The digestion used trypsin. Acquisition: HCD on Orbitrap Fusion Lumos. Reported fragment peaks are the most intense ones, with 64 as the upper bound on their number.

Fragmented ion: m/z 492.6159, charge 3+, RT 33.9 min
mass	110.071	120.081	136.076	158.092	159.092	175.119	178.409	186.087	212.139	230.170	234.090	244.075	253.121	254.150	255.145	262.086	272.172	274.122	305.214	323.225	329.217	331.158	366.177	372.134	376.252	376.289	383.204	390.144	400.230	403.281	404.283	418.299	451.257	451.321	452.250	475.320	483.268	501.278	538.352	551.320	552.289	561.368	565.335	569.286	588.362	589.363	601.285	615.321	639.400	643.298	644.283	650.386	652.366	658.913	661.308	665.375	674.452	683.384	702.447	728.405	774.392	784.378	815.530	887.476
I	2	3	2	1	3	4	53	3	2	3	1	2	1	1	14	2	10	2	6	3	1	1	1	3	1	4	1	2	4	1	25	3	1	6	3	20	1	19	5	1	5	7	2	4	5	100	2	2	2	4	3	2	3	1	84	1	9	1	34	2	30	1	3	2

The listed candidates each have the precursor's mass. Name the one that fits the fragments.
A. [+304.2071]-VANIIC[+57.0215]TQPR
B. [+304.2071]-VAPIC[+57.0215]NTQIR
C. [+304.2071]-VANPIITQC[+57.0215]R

A

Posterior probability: 0.99
Assignments: b3 at 589.363 | y5 at 661.308 | b4 at 702.447 | y6 at 774.392 | b1 at 404.283 | b2 at 475.320 | y4 at 501.278 | y2-NH3 at 255.145 | y2 at 272.172 | a4 at 674.452 | a3 at 561.368 | whole tag at 305.214 | y3 at 400.230 | y5-H2O at 643.298 | y1 at 175.119 | a1 at 376.289 | internal-C[+57.0215]TQ-H2O at 372.134 | b5 at 815.530 | internal-AN at 186.087 | y5-NH3 at 644.283 | internal-IC[+57.0215] at 274.122 | internal-C[+57.0215]TQ at 390.144 | internal-C[+57.0215]T at 262.086 | internal-C[+57.0215]T-H2O at 244.075 | y7 at 887.476 | y3-NH3 at 383.204 | y4-H2O at 483.268 | y5^2 at 331.158 | y1-NH3 at 158.092 | internal-C[+57.0215]T-CO at 234.090